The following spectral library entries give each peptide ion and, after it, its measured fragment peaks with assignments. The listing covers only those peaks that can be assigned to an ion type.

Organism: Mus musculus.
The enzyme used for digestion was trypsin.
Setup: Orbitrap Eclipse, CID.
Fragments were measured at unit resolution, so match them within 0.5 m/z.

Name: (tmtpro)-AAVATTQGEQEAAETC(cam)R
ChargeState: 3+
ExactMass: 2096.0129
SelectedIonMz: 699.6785
mz: [335.15, 436.27, 546.38, 565.26, 617.41, 636.34, 640.04, 687.10, 718.56, 731.16, 767.11, 819.41, 826.10, 831.58, 836.24, 882.25, 964.43, 1150.33]
intensity: [14, 100, 23, 44, 13, 32, 14, 24, 15, 44, 82, 15, 17, 87, 13, 52, 15, 20]
assignment: ["y_2", "y_3", "b_3", "y_4", "b_4", "y_5", "y_11(2+)", "b_11-18(2+)", "b_5", "b_12(2+)", "b_13(2+)", "b_6 or y_7-17", "y_15(2+)", "b_14(2+)", "y_7", "b_15(2+)", "y_8", "y_10"]
Estimated probability: 0.99

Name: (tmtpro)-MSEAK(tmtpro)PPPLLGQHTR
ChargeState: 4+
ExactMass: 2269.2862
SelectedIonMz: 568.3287
mz: [413.22, 436.29, 509.74, 549.58, 558.44, 578.41, 598.29, 599.21, 652.38, 711.35, 723.24, 780.44, 921.58, 922.65, 1018.55]
intensity: [3, 3, 8, 10, 43, 100, 11, 4, 3, 5, 3, 9, 4, 3, 4]
assignment: ["y_3", "b_1", "y_9(2+)", "y_10-18(2+)", "y_10(2+)", "b_5(2+)", "y_5", "y_5 13C", "b_3", "y_6", "b_4", "b_9(2+)", "y_8", "y_8 13C", "y_9"]
Estimated probability: 0.99

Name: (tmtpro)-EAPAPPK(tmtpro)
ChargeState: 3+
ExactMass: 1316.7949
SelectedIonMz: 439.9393
mz: [323.34, 337.12, 385.90, 425.34, 451.41, 548.31, 549.45, 673.57]
intensity: [100, 3, 9, 3, 4, 9, 2, 49]
assignment: ["y_3(2+)", "b_4(2+)", "b_5(2+)", "b_6-18(2+)", "y_1", "y_2", "y_2 13C", "b_4"]
Estimated probability: 0.99